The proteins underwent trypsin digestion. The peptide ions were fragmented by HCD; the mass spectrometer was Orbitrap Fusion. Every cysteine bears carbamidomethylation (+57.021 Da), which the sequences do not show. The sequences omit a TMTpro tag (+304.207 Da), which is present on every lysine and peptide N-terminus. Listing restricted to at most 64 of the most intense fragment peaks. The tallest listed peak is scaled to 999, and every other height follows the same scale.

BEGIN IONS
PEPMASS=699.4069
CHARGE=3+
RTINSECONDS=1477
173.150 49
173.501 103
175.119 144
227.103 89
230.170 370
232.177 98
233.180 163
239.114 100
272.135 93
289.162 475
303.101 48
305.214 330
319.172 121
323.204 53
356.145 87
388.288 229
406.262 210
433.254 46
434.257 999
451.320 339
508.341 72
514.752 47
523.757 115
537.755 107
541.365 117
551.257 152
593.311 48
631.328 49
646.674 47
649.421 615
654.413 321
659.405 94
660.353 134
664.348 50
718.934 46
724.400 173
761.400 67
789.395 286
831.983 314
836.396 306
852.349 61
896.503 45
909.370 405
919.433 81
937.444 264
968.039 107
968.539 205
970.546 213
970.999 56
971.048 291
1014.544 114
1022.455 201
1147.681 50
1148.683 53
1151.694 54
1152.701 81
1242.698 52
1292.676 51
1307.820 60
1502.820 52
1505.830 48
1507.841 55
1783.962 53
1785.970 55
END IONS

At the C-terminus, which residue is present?
K (lysine).

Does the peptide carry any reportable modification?
Modifications to report: none.

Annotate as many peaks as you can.
  434.257 b1
  649.421 y3
  451.320 y1
  305.214 intact tag
  654.413 y6(2+)
  831.983 y9(2+)
  789.395 b4
  406.262 a1
  724.400 b7(2+)
  660.353 b3
  541.365 y4(2+)
  1014.544 internal PEEPEK
  659.405 internal PEK
  356.145 internal PEE
  761.400 a4
  1307.820 y6
  718.934 y7(2+)

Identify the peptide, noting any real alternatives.
EPEEPEKPTK (high)

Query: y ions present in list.
y1, y3, y4, y6, y7 and y9.

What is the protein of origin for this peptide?
Transient receptor potential cation channel subfamily M member 3 (Trpm3, A0A8I6ALW5), residues 848 to 857 (shared; other genes: 1).

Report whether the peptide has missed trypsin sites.
None present.